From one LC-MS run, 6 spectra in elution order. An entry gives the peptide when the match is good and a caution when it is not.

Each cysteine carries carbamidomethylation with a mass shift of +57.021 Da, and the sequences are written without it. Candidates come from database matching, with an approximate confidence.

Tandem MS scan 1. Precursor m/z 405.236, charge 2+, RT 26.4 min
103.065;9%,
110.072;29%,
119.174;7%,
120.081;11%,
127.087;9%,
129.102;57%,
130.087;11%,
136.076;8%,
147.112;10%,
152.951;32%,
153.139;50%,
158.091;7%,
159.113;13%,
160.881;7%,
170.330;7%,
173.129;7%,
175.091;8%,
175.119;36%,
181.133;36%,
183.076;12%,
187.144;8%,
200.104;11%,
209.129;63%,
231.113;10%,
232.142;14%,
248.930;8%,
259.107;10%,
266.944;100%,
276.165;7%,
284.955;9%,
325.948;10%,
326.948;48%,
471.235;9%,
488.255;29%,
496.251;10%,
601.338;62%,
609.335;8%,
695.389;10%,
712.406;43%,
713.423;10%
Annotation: -
Interpretation: no confident match

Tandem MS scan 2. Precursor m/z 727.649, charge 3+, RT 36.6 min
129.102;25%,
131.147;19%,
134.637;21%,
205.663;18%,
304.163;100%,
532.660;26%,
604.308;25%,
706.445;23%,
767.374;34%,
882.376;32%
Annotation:
y2 304.163
y6 767.374
y5 604.308
Interpretation: EDGHLWCATTQDYGKDER
Confidence: 60%

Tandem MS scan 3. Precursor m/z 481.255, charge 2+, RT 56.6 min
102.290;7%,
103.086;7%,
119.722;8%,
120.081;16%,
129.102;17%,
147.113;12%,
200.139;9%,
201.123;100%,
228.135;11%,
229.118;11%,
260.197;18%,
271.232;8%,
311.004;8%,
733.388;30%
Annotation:
a2 201.123
y6 733.388
y2 260.197
y1-H2O 129.102
y1 147.113
b2 229.118
internal-LN 228.135
internal-LN-CO 200.139
Interpretation: DLNLMDIK
Confidence: 60%
Runners-up: DLNIMDIK 15%
The I/L forms fit the peaks equally well.

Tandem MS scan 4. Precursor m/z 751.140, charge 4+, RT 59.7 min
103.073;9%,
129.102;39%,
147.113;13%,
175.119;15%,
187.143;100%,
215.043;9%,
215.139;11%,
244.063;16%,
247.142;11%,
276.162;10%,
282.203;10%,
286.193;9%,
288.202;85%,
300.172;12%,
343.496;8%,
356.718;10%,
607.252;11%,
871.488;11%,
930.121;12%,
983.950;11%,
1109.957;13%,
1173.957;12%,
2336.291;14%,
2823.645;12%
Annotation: -
Interpretation: unknown

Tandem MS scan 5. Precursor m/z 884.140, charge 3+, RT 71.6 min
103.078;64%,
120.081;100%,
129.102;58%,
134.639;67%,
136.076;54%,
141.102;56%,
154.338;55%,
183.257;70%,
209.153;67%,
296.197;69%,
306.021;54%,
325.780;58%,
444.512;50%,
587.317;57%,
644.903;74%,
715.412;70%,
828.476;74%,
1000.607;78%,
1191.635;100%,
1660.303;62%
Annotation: -
Interpretation: no confident match

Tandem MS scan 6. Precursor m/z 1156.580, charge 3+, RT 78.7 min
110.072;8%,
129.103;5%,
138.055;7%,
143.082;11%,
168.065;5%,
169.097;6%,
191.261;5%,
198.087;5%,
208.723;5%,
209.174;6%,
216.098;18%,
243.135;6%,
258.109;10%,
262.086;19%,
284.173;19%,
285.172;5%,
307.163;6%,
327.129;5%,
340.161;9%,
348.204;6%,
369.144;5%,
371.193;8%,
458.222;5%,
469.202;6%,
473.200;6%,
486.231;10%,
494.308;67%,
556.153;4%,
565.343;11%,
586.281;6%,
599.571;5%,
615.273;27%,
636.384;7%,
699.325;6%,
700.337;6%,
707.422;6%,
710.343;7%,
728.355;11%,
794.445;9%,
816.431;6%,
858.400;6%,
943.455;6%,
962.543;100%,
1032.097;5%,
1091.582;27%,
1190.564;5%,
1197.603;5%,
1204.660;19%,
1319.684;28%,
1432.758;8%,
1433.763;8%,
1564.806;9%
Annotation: -
Interpretation: not identified

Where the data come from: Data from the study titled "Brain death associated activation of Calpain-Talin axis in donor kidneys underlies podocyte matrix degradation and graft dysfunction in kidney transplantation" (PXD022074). The analysed material came from Homo sapiens. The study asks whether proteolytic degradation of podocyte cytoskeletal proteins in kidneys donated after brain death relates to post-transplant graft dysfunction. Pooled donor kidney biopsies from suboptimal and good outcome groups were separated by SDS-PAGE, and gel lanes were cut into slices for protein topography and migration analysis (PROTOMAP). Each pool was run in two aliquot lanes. Digestion of the proteins employed trypsin. Acquisition instrument: Q Exactive HF.